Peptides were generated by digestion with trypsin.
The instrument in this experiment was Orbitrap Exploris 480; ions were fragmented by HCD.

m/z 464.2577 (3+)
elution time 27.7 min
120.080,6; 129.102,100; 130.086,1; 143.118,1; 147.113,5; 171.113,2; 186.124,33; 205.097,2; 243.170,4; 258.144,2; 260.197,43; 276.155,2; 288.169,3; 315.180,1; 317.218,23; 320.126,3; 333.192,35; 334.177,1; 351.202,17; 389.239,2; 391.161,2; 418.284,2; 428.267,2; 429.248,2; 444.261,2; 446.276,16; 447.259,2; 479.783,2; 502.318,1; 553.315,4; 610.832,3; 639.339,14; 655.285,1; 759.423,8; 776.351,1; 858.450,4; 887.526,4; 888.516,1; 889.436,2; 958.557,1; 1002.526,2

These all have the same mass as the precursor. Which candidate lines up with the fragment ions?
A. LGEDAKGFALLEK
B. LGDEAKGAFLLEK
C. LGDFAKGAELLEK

C. The b and y ions that match come to 9 for A, 10 for B and 15 for C.

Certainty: secure
What each peak is: 147.113 y1, 276.155 y2, 389.239 y3, 502.318 y4, 759.423 y7, 887.526 y8, 444.261 y8^2, 958.557 y9, 479.783 y9^2, 553.315 y10^2, 610.832 y11^2, 639.339 y12^2, 171.113 b2, 889.436 b9, 1002.526 b10, 129.102 y1-H2O, 130.086 y1-NH3, 143.118 a2, 258.144 a3, 120.080 immonium F